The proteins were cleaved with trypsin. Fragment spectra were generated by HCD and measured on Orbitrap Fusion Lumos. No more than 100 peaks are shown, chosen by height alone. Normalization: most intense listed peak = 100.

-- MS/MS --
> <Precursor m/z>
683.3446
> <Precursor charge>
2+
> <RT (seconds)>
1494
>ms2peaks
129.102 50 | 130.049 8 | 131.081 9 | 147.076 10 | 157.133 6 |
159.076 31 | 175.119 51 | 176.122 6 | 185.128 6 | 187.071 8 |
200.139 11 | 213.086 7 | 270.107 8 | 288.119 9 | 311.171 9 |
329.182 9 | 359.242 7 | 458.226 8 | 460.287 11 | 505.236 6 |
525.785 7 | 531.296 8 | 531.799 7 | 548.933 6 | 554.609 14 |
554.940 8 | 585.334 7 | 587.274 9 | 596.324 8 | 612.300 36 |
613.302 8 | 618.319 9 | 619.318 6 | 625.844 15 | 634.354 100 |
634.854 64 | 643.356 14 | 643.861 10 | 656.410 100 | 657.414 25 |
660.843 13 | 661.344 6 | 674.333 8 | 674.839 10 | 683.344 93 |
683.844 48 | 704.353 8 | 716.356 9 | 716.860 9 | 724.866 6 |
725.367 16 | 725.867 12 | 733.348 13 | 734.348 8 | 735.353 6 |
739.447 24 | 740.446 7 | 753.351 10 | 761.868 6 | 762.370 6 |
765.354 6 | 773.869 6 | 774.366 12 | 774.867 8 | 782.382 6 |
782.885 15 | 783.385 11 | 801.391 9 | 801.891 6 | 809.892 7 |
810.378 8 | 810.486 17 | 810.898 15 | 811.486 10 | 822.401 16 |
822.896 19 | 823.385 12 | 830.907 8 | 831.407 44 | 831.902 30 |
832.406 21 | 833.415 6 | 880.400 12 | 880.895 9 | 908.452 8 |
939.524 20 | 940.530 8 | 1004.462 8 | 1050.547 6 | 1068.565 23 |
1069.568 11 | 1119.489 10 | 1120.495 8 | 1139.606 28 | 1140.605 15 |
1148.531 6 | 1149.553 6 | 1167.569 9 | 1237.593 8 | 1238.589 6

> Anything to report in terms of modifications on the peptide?
Yes, it is modified: phosphorylation on T6.

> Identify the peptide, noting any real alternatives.
KAEEAT[Phospho]PVTALR [firm, 99%]

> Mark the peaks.
y_1 175.12 | y_3 359.24 | y_4 460.29 | y_6 656.41 | y_8 908.45 | y_11 1237.59 | b_2 200.14 | b_3 329.18 | b_4 458.23 | y_7-H3PO4 739.45 | y_8-H3PO4 810.49 | y_9-H3PO4 939.52 | y_10-H3PO4 1068.57 | y_10-H2O 1148.53 | y_11-H3PO4 1139.61 | b_3-H2O 311.17 | b_6-H3PO4 612.30 | b_11-H2O^2+ 587.27 | precursor-H3PO4^2+ 634.35 | precursor-H2O^2+ 674.33 | precursor-NH3^2+ 674.84 | precursor^2+ 683.34 | int(AL-CO) 157.13 | int(AL) 185.13 | y_1 isotope 176.12 | b_6-H3PO4 isotope 613.30 | precursor-H3PO4^2+ isotope 634.85 | y_6 isotope 657.41 | precursor^2+ isotope 683.84 | y_7-H3PO4 isotope 740.45 | y_8-H3PO4 isotope 811.49 | y_9-H3PO4 isotope 940.53 | y_10-H3PO4 isotope 1069.57 | y_11-H3PO4 isotope 1140.61 | y_11 isotope 1238.59

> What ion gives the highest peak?
It is y_6 at m/z 656.410: the last 6 residues (PVTALR), charge 1+.